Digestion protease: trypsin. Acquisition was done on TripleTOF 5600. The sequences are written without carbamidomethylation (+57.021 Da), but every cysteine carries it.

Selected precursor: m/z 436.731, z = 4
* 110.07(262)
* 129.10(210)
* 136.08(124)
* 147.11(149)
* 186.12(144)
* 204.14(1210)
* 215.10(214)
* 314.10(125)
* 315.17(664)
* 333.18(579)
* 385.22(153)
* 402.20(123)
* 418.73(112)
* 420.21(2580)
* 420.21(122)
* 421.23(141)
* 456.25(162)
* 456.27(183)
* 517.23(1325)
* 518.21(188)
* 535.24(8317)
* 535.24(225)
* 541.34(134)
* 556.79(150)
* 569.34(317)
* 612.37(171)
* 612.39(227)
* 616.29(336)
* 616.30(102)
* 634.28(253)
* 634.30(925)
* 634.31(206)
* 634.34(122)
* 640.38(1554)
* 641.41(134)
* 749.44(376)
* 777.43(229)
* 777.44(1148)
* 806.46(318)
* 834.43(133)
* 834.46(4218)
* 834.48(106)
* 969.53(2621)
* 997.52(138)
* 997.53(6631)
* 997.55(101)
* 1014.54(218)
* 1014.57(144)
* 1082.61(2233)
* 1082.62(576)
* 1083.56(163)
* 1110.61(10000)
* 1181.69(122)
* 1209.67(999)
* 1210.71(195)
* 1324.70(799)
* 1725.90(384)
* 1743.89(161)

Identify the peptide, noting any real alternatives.
IRDAIAHGYIVDSEGK
Match confidence: 99%
Competing matches: none in contention

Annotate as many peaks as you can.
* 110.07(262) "Imm-H"
* 129.10(210) "y1-H2O"
* 136.08(124) "Imm-Y"
* 147.11(149) "y1"
* 186.12(144) "y2-H2O"
* 204.14(1210) "y2"
* 215.10(214) "int VD"
* 314.10(125) "?"
* 315.17(664) "y3-H2O"
* 333.18(579) "y3"
* 385.22(153) "b3"
* 402.20(123) "y4-H2O"
* 418.73(112) "?"
* 420.21(2580) "y4"
* 420.21(122) "?"
* 421.23(141) "?"
* 456.25(162) "b4"
* 456.27(183) "?"
* 517.23(1325) "y5-H2O"
* 518.21(188) "y5-NH3"
* 535.24(8317) "y5"
* 535.24(225) "?"
* 541.34(134) "a5"
* 556.79(150) "?"
* 569.34(317) "b5"
* 612.37(171) "?"
* 612.39(227) "?"
* 616.29(336) "y6-H2O"
* 616.30(102) "?"
* 634.28(253) "?"
* 634.30(925) "y6"
* 634.31(206) "?"
* 634.34(122) "?"
* 640.38(1554) "b6"
* 641.41(134) "?"
* 749.44(376) "a7"
* 777.43(229) "b7"
* 777.44(1148) "?"
* 806.46(318) "a8"
* 834.43(133) "?"
* 834.46(4218) "b8"
* 834.48(106) "?"
* 969.53(2621) "a9"
* 997.52(138) "?"
* 997.53(6631) "b9"
* 997.55(101) "?"
* 1014.54(218) "?"
* 1014.57(144) "?"
* 1082.61(2233) "a10"
* 1082.62(576) "?"
* 1083.56(163) "?"
* 1110.61(10000) "b10"
* 1181.69(122) "a11"
* 1209.67(999) "b11"
* 1210.71(195) "?"
* 1324.70(799) "b12"
* 1725.90(384) "?"
* 1743.89(161) "parent"

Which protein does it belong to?
Hemocyanin (A0A1Y0DT76), residues 310 to 325; number of other genes with the same peptide: 4.

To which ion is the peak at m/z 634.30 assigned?
The identity of the m/z 634.30 peak is y6: the last 6 residues (VDSEGK), charge 1+.